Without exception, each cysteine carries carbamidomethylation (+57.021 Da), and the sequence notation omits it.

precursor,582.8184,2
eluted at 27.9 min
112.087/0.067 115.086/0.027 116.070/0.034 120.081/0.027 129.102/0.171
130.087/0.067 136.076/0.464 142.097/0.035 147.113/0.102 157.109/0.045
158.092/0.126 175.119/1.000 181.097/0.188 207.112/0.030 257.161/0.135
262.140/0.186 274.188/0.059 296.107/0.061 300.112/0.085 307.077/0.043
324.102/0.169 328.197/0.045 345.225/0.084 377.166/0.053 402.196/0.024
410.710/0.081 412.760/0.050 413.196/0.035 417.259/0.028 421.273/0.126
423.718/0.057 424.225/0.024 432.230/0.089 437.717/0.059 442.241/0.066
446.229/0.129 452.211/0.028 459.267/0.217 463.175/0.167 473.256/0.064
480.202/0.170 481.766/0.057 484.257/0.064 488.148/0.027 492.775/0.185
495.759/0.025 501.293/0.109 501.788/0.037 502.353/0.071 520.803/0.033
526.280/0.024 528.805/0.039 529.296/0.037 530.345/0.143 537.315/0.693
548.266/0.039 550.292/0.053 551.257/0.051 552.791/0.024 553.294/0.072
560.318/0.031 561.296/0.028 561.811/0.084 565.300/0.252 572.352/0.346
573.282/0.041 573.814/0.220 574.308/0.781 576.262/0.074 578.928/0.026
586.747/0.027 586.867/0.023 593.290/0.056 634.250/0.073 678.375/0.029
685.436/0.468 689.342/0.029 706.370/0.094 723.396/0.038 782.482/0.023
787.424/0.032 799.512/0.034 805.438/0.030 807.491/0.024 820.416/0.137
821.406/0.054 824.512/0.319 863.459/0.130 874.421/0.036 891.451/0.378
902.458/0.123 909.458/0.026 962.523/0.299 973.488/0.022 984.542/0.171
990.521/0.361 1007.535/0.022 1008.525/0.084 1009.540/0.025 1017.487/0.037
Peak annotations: 175.119 (y1), 274.188 (y2), 345.225 (y3), 459.267 (y4), 572.352 (y5), 685.436 (y6), 421.273 (y7^2), 501.293 (y8^2), 324.102 (b2), 480.202 (b3), 593.290 (b4), 706.370 (b5), 820.416 (b6), 410.710 (b6^2), 891.451 (b7), 446.229 (b7^2), 990.521 (b8), 495.759 (b8^2), 157.109 (y1-H2O), 158.092 (y1-NH3), 257.161 (y2-NH3), 328.197 (y3-NH3), 442.241 (y4-NH3), 824.512 (y7-NH3), 412.760 (y7-NH3^2), 984.542 (y8-NH3), 492.775 (y8-NH3^2), 463.175 (b3-NH3), 576.262 (b4-NH3), 689.342 (b5-NH3), 402.196 (b6-NH3^2), 874.421 (b7-NH3), 437.717 (b7-NH3^2), 973.488 (b8-NH3), 296.107 (a2), 452.211 (a3), 678.375 (a5), 863.459 (a7), 962.523 (a8), 573.814 (precursor-H2O^2), 574.308 (precursor-NH3^2), 112.087 (Imm-R-NH3), 136.076 (Imm-Y)
Candidates, best first:
* YCRLLNAVR (confidence 99%)
Elemental formula: C50H85N17O13S
Monoisotopic mass: 1163.6233 Da
Cleavages seen: 8 of 8
Observed mass: 1163.622 Da
Order not shown by the fragments: none

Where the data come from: Experimental condition: run type: standard. The spectra were recorded with HCD fragmentation. The peptides are synthetic standards.